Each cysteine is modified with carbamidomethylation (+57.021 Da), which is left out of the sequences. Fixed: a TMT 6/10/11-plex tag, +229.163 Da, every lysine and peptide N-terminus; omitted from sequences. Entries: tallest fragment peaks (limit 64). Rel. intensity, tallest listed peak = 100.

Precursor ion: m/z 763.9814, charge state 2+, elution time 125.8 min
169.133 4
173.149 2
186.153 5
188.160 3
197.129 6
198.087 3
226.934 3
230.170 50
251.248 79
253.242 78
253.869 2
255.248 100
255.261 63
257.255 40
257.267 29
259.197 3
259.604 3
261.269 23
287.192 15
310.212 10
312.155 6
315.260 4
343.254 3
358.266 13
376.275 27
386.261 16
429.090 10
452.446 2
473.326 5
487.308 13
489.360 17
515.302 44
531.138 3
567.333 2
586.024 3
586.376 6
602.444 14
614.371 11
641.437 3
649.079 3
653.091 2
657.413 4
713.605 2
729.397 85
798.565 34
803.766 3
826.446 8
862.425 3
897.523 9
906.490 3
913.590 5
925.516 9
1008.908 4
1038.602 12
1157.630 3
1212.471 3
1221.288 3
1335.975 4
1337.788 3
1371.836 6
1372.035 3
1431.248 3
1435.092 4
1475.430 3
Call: GVEVDPVLIK
Certainty: almost certain
Also possible: none
Chemical formula: C65[13C]8H125N13[15N]2O19; Precursor error: -0.2 ppm; Intensity explained: 43%; Backbone bonds with an ion: 9 of 9; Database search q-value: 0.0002
Explained peaks:
169.133 4 unassigned
173.149 2 unassigned
186.153 5 unassigned
188.160 3 unassigned
197.129 6 unassigned
198.087 3 unassigned
226.934 3 unassigned
230.170 50 cleaved tag
251.248 79 unassigned
253.242 78 unassigned
253.869 2 unassigned
255.248 100 unassigned
255.261 63 unassigned
257.255 40 unassigned
257.267 29 unassigned
259.197 3 a1
259.604 3 unassigned
261.269 23 unassigned
287.192 15 b1
310.212 10 int(PVL)
312.155 6 int(VDP)
315.260 4 unassigned
343.254 3 unassigned
358.266 13 a2
376.275 27 y1
386.261 16 b2
429.090 10 unassigned
452.446 2 unassigned
473.326 5 unassigned
487.308 13 a3
489.360 17 y2
515.302 44 b3
531.138 3 unassigned
567.333 2 unassigned
586.024 3 unassigned
586.376 6 a4
602.444 14 y3
614.371 11 b4
641.437 3 unassigned
649.079 3 unassigned
653.091 2 unassigned
657.413 4 unassigned
713.605 2 unassigned
729.397 85 b5
798.565 34 y5
803.766 3 unassigned
826.446 8 b6
862.425 3 unassigned
897.523 9 a7
906.490 3 unassigned
913.590 5 y6
925.516 9 b7
1008.908 4 unassigned
1038.602 12 b8
1157.630 3 unassigned
1212.471 3 unassigned
1221.288 3 unassigned
1335.975 4 unassigned
1337.788 3 unassigned
1371.836 6 unassigned
1372.035 3 unassigned
1431.248 3 unassigned
1435.092 4 unassigned
1475.430 3 unassigned

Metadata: Taxon: Cyprinodon variegatus. The peptides come from proteins digested with trypsin. Mass spectrometer used: LTQ Orbitrap Elite.